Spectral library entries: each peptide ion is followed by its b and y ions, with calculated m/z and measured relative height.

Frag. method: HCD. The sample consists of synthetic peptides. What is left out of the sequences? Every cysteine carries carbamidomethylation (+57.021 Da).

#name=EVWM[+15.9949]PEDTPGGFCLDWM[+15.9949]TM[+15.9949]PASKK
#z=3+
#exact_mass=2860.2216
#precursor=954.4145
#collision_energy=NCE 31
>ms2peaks
(147.1128 16) y1+; (229.1183 23) b2+; (275.2078 13) y2+; (362.2398 19) y3+;
(415.1976 83) b3+; (433.2769 7) y4+; (530.3297 100) y5+; (562.2330 36) b4+;
(677.3651 12) y6+; (778.4128 17) y7+; (929.4202 29) y16++; (979.9441 13) y17++;
(1037.4575 9) y18++; (1111.5275 29) y9+; (1150.5052 33) y20++; (1226.5544 14) y10+;
(1339.6384 6) y11+; (1499.6691 5) y12+

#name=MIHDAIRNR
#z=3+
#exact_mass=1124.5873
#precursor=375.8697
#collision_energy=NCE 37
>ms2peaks
(175.1190 36) y1+; (223.1351 2) y3++; (279.6772 3) y4++; (289.1619 18) y2+;
(315.1957 100) y5++; (372.7092 54) y6++; (382.1907 1) b3+; (441.2386 60) y7++;
(445.2630 3) y3+; (497.7807 9) y8++; (558.3470 2) y4+; (629.3842 11) y5+;
(744.4111 11) y6+

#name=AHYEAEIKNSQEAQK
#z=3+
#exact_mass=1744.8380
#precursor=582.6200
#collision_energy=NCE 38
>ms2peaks
(147.1128 16) y1+; (209.1033 100) b2+; (275.1714 7) y2+; (346.2085 14) y3+;
(372.1666 28) b3+; (466.7434 5) y8++; (475.2511 9) y4+; (501.2092 17) b4+;
(523.2855 3) y9++; (528.7591 1) b9++; (572.2463 17) b5+; (603.3097 3) y5+;
(623.3253 3) y11++; (636.3044 1) b11++; (687.8466 2) y12++; (690.3417 16) y6+;
(700.8257 1) b12++; (701.2889 25) b6+; (736.3442 1) b13++; (769.3783 4) y13++;
(804.3846 27) y7+; (814.3730 8) b7+; (932.4796 14) y8+; (1045.5636 5) y9+;
(1174.6062 2) y10+; (1245.6433 3) y11+

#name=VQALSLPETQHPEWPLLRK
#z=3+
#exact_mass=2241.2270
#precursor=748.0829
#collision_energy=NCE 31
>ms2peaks
(147.1128 7) y1+; (228.1343 70) b2+; (299.1714 52) b3+; (303.2139 2) y2+;
(412.2554 3) b4+; (499.2875 3) b5+; (519.8083 2) y8++; (588.3378 4) y9++;
(626.4348 12) y5+; (702.8909 7) y11++; (767.4122 4) y12++; (812.5141 9) y6+;
(815.9387 100) y13++; (857.4334 3) b15++; (872.4807 19) y14++; (915.9967 45) y15++;
(941.5567 3) y7+; (972.5387 25) y16++; (1008.0573 62) y17++; (1038.6095 50) y8+;
(1175.6683 14) y9+; (1303.7269 4) y10+; (1404.7747 3) y11+; (1630.8700 14) y13+

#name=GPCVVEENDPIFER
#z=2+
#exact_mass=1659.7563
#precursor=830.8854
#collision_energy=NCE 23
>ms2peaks
(155.0815 4) b2+; (175.1190 10) y1+; (304.1616 14) y2+; (315.1122 36) b3+;
(414.1806 37) b4+; (451.2299 42) y3+; (513.2490 40) b5+; (642.2916 15) b6+;
(661.3668 100) y5+; (771.3342 14) b7+; (776.3937 16) y6+; (802.3747 6) y13++;
(885.3771 5) b8+; (890.4366 26) y7+; (1000.4041 55) b9+; (1019.4792 29) y8+;
(1148.5219 76) y9+; (1210.5409 22) b11+; (1247.5902 82) y10+; (1346.6587 20) y11+;
(1357.6093 4) b12+; (1506.6893 12) y12+

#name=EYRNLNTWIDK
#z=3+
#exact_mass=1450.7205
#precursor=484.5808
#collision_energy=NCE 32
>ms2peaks
(147.1128 50) y1+; (262.1397 100) y2+; (281.1552 4) y4++; (331.6790 2) y5++;
(375.2238 95) y3+; (446.2196 2) b7++; (449.2143 10) b3+; (561.3031 52) y4+;
(563.2573 32) b4+; (580.3146 11) y9++; (661.8462 5) y10++; (662.3508 50) y5+;
(676.3413 22) b5+; (776.3937 16) y6+; (790.3842 25) b6+; (891.4319 7) b7+

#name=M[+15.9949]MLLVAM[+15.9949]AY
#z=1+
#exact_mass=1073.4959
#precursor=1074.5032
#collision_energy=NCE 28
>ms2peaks
(182.0812 1) y1+; (253.1183 1) y2+; (279.0832 37) b2+; (392.1672 100) b3+;
(400.1537 17) y3+; (471.1908 14) y4+; (505.2513 90) b4+; (570.2592 14) y5+;
(604.3197 46) b5+; (675.3568 38) b6+; (683.3433 8) y6+; (796.4274 7) y7+;
(822.3922 24) b7+; (893.4293 20) b8+

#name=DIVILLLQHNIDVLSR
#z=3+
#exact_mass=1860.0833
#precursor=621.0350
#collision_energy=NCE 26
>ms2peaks
(175.1190 1) y1+; (229.1183 50) b2+; (262.1510 3) y2+; (328.1867 35) b3+;
(375.2350 4) y3+; (441.2708 16) b4+; (474.3035 9) y4+; (477.2618 10) y8++;
(541.2911 4) y9++; (554.3548 7) b5+; (589.3304 18) y5+; (597.8331 26) y10++;
(654.3751 40) y11++; (667.4389 4) b6+; (702.4145 9) y6+; (710.9172 87) y12++;
(767.4592 88) y13++; (780.5229 1) b7+; (816.4574 9) y7+; (816.9934 100) y14++;
(953.5163 11) y8+; (1081.5748 6) y9+; (1159.6833 5) b10+; (1194.6589 4) y10+;
(1307.7430 1) y11+

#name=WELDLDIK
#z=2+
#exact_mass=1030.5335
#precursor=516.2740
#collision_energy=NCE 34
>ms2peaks
(147.1128 53) y1+; (260.1969 100) y2+; (316.1292 28) b2+; (375.2238 22) y3+;
(429.2133 2) b3+; (488.3079 28) y4+; (603.3348 36) y5+; (716.4189 68) y6+;
(845.4615 54) y7+

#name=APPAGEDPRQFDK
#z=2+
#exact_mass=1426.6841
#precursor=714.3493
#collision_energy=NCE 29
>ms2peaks
(147.1128 4) y1+; (169.0972 37) b2+; (262.1397 2) y2+; (266.1499 9) b3+;
(337.1870 6) b4+; (394.2085 1) b5+; (395.7140 1) y6++; (523.2511 2) b6+;
(546.2595 3) y9++; (581.7780 1) y10++; (630.3044 35) y11++; (638.2780 15) b7+;
(641.2966 3) b12++; (678.8307 83) y12++; (790.4206 100) y6+; (905.4476 4) y7+;
(1034.4901 2) y8+; (1091.5116 11) y9+; (1162.5487 10) y10+; (1259.6014 77) y11+;
(1281.5858 1) b12+

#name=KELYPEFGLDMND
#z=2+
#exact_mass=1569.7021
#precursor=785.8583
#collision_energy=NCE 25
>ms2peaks
(134.0448 1) y1+; (248.0877 39) y2+; (258.1448 11) b2+; (371.2289 15) b3+;
(379.1282 11) y3+; (482.7424 2) b8++; (494.1552 7) y4+; (534.2922 100) b4+;
(539.2844 2) b9++; (596.7979 11) b10++; (607.2392 2) y5+; (631.3450 3) b5+;
(662.3181 5) b11++; (664.2607 8) y6+; (719.3396 7) b12++; (760.3876 14) b6+;
(811.3291 9) y7+; (907.4560 18) b7+; (940.3717 2) y8+; (964.4775 6) b8+;
(1037.4244 50) y9+; (1077.5615 17) b9+; (1192.5885 20) b10+; (1200.4878 5) y10+;
(1313.5718 1) y11+; (1323.6289 14) b11+; (1437.6719 1) b12+

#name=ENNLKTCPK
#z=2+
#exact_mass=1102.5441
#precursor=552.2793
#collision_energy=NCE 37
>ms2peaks
(147.1128 11) y1+; (244.0928 27) b2+; (244.1656 100) y2+; (358.1357 21) b3+;
(404.1962 34) y3+; (430.7366 9) y7++; (505.2439 67) y4+; (633.3389 72) y5+;
(746.4229 27) y6+; (860.4658 12) y7+